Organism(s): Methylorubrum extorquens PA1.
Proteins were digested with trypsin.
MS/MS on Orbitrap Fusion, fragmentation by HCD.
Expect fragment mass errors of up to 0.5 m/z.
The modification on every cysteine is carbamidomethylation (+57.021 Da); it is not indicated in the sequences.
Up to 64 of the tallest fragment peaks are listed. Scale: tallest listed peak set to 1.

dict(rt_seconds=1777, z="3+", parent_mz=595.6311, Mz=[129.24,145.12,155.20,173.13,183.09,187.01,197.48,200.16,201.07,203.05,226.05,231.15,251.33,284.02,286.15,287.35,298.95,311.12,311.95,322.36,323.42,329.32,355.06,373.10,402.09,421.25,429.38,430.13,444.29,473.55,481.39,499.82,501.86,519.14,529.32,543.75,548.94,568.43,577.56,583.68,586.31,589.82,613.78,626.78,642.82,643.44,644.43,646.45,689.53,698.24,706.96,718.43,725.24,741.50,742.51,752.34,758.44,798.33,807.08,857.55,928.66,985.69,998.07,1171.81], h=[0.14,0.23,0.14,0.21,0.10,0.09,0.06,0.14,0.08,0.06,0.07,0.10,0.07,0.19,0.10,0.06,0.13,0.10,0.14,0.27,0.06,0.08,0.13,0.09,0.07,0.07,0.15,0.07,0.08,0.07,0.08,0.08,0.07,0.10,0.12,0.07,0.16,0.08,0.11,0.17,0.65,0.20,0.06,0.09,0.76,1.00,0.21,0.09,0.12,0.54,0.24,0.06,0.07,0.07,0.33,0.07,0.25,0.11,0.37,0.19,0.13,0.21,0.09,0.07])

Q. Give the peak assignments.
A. 643.44 y5, 642.82 y12++, 586.31 y11++, 807.08 y15++, 742.51 y14++, 322.36 y5++, 758.44 y6, 706.96 y13++, 145.12 a2, 644.43 y5 M+1, 985.69 y9, 173.13 b2, 589.82 precursor-H2O+++, 548.94 y10-H2O++, 429.38 b9++ or y7++, 155.20 b2-H2O, 928.66 y8 or b10, 529.32 y4-NH3, 577.56 y11-H2O++, 329.32 y9+++, 741.50 y6-NH3, 251.33 b5++, 1171.81 y11

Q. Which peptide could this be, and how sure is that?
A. ATEAQLGEGAVDPDQKR - 99%

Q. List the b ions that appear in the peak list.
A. b2 and b5.

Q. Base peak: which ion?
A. You are looking at y5 at m/z 643.44, which corresponds to the last 5 residues (PDQKR), charge 1+.

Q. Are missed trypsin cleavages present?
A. 1 found, after K16.

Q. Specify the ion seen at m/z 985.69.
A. The m/z 985.69 peak is y9, meaning the last 9 residues (GAVDPDQKR), charge 1+.